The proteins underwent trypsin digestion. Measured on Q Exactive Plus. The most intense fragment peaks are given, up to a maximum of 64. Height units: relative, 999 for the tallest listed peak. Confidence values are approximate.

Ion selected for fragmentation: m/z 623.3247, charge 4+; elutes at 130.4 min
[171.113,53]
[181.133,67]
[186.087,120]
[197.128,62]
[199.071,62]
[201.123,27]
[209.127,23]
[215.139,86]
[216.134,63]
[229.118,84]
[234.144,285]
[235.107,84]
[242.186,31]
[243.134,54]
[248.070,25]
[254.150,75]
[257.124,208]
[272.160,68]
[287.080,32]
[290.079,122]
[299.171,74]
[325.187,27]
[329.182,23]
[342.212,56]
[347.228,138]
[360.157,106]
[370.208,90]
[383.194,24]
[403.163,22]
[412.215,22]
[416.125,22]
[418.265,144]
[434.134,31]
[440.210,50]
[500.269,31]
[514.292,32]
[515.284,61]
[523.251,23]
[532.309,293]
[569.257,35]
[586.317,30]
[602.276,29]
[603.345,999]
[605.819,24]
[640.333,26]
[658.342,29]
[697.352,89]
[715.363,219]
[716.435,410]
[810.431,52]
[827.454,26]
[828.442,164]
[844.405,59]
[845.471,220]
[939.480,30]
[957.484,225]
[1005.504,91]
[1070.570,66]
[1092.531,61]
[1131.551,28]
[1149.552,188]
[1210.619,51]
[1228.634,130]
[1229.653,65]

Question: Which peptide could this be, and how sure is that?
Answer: IKEEGTGIELTGIGSC[Carbamidomethyl]EIANALSK - 0.99

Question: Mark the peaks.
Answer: y2 +SK 234.14 | y3 +L 347.23 | y4 +A 418.27 | y5 +N 532.31 | y6 +A 603.35 | y7 +I 716.44 | y8 +E 845.47 | y9 +C[Carbamidomethyl] 1005.50 | y10 +S 1092.53 | y11 +G 1149.55 | b2 +IK 242.19 | b4 +EE 500.27 | b6 +GT 658.34 | b7 +G 715.36 | b8 +I 828.44 | b9 +E 957.48 | b10 +L 1070.57 | b11++ +T 586.32 | b12 +G 1228.63 | y2-H2O 216.13 | y4-NH3++ 201.12 | y5-H2O 514.29 | y5-NH3 515.28 | y8-H2O 827.45 | y11-H2O 1131.55 | b6-H2O 640.33 | b7-H2O 697.35 | b8-H2O 810.43 | b9-H2O 939.48 | b12-H2O 1210.62 | b12-H2O++ 605.82 | int. GI 171.11 | int. AN 186.09 | int. LT-H2O 197.13 | int. LT 215.14 | int. IE 243.13 | int. SC[Carbamidomethyl] 248.07 | int. TGI-H2O 254.15 | int. ANA 257.12 | int. TGI 272.16 | int. C[Carbamidomethyl]E 290.08 | int. IAN 299.17 | int. GTGI 329.18 | int. IANA 370.21 | int. C[Carbamidomethyl]EI 403.16 | int. GSC[Carbamidomethyl]E 434.13

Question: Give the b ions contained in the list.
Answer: b2, b4, b6, b7, b8, b9, b10, b11 and b12.

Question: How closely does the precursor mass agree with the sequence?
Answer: +0.6 ppm, based on a calculated m/z of 623.3244.